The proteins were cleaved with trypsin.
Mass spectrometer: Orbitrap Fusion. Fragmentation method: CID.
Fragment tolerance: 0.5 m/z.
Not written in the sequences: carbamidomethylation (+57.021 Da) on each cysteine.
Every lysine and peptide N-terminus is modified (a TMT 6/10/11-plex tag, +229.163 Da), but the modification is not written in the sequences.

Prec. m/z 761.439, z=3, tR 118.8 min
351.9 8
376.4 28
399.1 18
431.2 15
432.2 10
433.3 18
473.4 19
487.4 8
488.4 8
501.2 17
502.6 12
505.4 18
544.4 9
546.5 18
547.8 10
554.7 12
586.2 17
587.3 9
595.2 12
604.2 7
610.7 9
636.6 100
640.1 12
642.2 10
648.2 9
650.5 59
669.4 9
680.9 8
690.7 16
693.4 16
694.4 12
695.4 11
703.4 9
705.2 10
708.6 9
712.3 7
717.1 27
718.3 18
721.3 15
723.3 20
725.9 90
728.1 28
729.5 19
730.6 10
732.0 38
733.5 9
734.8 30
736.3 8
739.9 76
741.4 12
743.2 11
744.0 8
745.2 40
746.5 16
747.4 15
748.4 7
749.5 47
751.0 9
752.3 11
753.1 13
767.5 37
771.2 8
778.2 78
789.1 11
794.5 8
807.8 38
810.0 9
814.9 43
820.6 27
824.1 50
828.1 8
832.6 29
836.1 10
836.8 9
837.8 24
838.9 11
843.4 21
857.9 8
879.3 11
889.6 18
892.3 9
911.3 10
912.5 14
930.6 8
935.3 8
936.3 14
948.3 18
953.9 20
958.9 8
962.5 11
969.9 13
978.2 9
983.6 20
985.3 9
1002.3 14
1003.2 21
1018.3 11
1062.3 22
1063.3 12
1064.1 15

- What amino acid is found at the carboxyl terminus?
  That is lysine (K).

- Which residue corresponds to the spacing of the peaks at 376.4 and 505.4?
  That is a gap of 129.0, so it matches glutamate (E) (residue mass 129.0).

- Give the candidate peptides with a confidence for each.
  #1 KDLSTPAQYALMEK 99%

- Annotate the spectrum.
  y3 = 636.6, b8^2 = 650.5, b11^2 = 824.1, y4 = 749.5, b9^2 = 732.0, b10^2 = 767.5, y11^2 = 734.8, y1 = 376.4, y5 = 820.6, y6 = 983.6, b12^2 = 889.6, y2 = 505.4, y2-NH3 = 488.4, y2-H2O = 487.4

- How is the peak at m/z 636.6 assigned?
  m/z 636.6: y3, the last 3 residues (MEK), charge 1+.

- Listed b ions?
  b8, b9, b10, b11 and b12.

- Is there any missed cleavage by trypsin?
  1; cleavage was missed after K1.

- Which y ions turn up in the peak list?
  y1, y2, y3, y4, y5, y6 and y11.